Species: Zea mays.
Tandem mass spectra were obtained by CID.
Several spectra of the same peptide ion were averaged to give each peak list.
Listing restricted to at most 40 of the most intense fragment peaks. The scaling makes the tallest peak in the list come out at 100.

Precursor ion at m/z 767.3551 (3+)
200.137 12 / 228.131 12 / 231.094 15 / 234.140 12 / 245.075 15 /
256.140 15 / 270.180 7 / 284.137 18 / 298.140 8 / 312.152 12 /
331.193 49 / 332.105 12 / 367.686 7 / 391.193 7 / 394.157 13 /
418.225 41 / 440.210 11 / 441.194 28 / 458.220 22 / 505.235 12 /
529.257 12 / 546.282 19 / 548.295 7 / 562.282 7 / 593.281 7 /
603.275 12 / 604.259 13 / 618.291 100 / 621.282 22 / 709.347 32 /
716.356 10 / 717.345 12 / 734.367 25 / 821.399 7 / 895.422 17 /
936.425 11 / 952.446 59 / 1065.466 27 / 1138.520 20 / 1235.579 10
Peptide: QVTEYISDEPWGWYQSPSK - 99%
Modifications: none; Formula: C106H146N24O34; Monoisotopic mass: 2299.0433 Da; Explained intensity: 93%; Bonds covered: 15 of 18; From protein: Aminoaldehyde dehydrogenase 1a (AMADH1A, C0P9J6); Location: 486-504; Protein's organism: Zea mays; Order not fixed by the main ion series: Q1-V2, T3-E4, S18-K19
Explained peaks: 618.29 is y10(2+), 952.45 is y8, 331.19 is y3, 418.23 is y4, 709.35 is y6, 441.19 is b4-17, 1065.47 is b9, 734.37 is b6, 621.28 is b5, 458.22 is b4, 1138.52 is y9, 546.28 is y5, 284.14 is internal PW, 895.42 is y7, 231.09 is internal TE, 256.14 is internal PW-28, 245.08 is internal DE, 604.26 is b5-17, 394.16 is internal TEY, 234.14 is y2, 312.15 is b3-17, 200.14 is a2, 717.35 is b6-17, 529.26 is y5-17, 603.28 is b5-18, 228.13 is b2, 332.11 is internal SDE, 936.43 is b8, 440.21 is b4-18, 1235.58 is y10, 716.36 is b6-18, 593.28 is a5, 821.40 is b7